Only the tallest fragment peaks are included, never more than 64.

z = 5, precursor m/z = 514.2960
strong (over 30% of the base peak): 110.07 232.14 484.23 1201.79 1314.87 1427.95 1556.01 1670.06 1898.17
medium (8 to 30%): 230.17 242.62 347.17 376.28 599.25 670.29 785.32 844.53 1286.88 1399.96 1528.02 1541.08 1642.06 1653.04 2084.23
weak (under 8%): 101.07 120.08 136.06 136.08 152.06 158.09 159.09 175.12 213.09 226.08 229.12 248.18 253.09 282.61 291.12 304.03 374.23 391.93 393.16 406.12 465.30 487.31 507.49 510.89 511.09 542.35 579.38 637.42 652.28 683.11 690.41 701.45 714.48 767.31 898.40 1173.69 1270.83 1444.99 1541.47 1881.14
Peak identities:
* 1314.87 = b6
* 1427.95 = b7
* 1670.06 = b9
* 1556.01 = b8
* 1898.17 = b11
* 1201.79 = b5
* 110.07 = imm(H)
* 484.23 = y4
* 232.14 = y2
* 670.29 = y6
* 1286.88 = a6
* 242.62 = y4^2+
* 347.17 = y3
* 599.25 = y5
* 1399.96 = a7
* 785.32 = y7
* 230.17 = whole tag
* 844.53 = b4
* 1642.06 = a9
* 1528.02 = a8
* 2084.23 = b13
* 1653.04 = b9-17
* 1881.14 = b11-17
* 652.28 = y6-18
* 253.09 = int N[+0.9840]H
* 101.07 = imm(Q)
* 175.12 = y1
* 714.48 = b7^2+
* 898.40 = y8
* 291.12 = y5-18^2+
* 511.09 = precursor-17^5+ iso1
* 510.89 = precursor-17^5+
* 767.31 = y7-18
* 393.16 = y7^2+
* 229.12 = int LD
* 158.09 = y1-17
Suggested sequence: [+229.1629]-K[+229.1629]AADK[+229.1629]LIQNLDAN[+0.9840]HDGR - 99%
Taxon: Homo sapiens
Observed mass: 2566.444 Da
Stretches of unproven order: K1-D4

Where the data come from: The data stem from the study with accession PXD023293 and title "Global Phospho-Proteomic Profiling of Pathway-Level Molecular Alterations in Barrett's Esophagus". The sample was sourced from Homo sapiens. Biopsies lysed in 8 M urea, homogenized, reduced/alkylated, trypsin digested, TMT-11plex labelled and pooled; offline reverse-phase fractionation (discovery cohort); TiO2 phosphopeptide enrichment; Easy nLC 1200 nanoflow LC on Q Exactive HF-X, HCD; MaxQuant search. Enzymatic digestion was performed using trypsin. MS/MS acquired on Q Exactive HF-X. Fragments with a clear isotope pattern were recalculated as singly charged ions.